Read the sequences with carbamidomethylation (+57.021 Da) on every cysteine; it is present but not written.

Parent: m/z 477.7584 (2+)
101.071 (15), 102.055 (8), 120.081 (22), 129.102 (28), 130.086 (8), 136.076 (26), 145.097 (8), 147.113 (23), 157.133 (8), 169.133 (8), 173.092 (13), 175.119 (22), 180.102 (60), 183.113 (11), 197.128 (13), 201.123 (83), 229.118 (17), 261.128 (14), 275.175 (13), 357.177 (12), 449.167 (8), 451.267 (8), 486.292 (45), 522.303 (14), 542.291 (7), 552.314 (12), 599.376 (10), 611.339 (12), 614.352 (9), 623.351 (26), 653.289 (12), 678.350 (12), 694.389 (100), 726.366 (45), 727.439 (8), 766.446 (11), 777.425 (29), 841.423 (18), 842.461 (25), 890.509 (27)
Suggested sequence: IM[Oxidation]ATAYLR [secure]
Modified residues: oxidation on M2
Precursor error: +1.9 ppm
Intensity explained: 32%
Cleavages seen: 6 of 7
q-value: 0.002
Measured neutral mass: 953.502 Da
Stretches of unproven order: Y6-L7
Fragment assignments: 136.076: imm(Y), 175.119: y1, 197.128: b2-64, 261.128: b2, 451.267: y3, 522.303: y4, 623.351: y5, 694.389: y6, 777.425: y7-64, 841.423: y7

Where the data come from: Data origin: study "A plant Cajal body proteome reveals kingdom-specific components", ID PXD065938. The biological material was derived from Nicotiana benthamiana. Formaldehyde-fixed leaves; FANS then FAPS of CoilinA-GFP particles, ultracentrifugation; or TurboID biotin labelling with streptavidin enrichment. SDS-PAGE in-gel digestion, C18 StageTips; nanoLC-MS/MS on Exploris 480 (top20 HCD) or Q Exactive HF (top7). Conditions of this sample: material: leaf nuclear fractions and isolated Cajal bodies; extract: fluorescence-activated sorted nuclei and particles, crosslink reversed; method: label-free, Orbitrap Exploris 480, top20 HCD; pooled peak list. The proteins had been digested by trypsin. Fragment m/z values are singly charged equivalents where a charge could be assigned, and as recorded otherwise.